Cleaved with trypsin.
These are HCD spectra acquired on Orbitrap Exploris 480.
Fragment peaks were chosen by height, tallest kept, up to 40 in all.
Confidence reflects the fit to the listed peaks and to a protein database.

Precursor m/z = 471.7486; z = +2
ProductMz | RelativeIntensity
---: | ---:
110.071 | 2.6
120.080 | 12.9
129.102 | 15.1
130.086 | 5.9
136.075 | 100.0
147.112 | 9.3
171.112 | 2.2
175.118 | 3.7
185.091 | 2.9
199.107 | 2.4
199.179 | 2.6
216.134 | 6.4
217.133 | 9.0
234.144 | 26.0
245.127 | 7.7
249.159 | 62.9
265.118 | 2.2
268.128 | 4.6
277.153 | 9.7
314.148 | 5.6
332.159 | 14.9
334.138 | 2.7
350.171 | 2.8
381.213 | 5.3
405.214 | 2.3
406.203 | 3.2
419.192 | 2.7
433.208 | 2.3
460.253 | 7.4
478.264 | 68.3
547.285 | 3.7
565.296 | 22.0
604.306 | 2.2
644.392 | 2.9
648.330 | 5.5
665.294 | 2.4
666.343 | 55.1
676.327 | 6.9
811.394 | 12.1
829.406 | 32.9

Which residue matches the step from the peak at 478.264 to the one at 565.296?
Here the gap is 87.032, a match for serine (S) with its residue mass of 87.032.

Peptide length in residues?
It contains 8 residues.

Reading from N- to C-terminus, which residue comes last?
That is lysine (K).

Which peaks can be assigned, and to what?
136.075 Y immonium, 478.264 y4, 249.159 a2, 666.343 y6, 829.406 y7, 234.144 y2, 565.296 y5, 129.102 y1-H2O, 332.159 internal SPF, 120.080 F immonium, 811.394 y7-H2O, 277.153 b2, 147.112 y1, 217.133 internal PF-CO, 245.127 internal PF, 460.253 y4-H2O, 216.134 y2-H2O, 130.086 y1-NH3, 314.148 internal SPF-H2O, 648.330 y6-H2O, 381.213 y3, 547.285 y5-H2O, 406.203 y7-H2O²⁺, 185.091 internal SP, 419.192 internal SPFS, 433.208 internal TSPF, 265.118 internal YT

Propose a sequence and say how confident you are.
* IYTSPFSK 99%

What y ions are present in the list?
y1, y2, y3, y4, y5, y6 and y7.

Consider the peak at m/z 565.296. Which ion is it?
The ion at m/z 565.296 is y5, corresponding to the last 5 residues (SPFSK), charge 1+.

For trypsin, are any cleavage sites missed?
It has none.

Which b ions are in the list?
b2.